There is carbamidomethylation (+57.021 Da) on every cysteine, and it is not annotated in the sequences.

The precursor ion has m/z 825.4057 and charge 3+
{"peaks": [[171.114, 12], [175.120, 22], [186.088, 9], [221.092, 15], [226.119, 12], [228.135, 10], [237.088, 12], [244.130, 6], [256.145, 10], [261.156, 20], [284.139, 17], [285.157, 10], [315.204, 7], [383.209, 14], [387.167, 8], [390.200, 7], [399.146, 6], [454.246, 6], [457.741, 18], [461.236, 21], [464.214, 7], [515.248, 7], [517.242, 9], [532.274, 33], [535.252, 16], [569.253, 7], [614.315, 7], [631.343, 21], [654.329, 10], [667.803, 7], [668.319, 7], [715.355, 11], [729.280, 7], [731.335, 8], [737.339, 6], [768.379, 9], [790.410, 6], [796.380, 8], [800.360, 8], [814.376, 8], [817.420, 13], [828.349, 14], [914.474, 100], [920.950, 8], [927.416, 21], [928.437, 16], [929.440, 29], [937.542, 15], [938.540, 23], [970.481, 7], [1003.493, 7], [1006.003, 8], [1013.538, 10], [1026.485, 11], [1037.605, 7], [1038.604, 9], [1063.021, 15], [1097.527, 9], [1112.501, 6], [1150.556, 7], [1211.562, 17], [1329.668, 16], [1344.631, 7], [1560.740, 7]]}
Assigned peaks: no ion series assigned
Interpretation: no peptide assigned

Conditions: Organism of origin: Chlamydomonas reinhardtii. Digestion protease: trypsin. Tandem mass spectra were obtained on Orbitrap Exploris 480.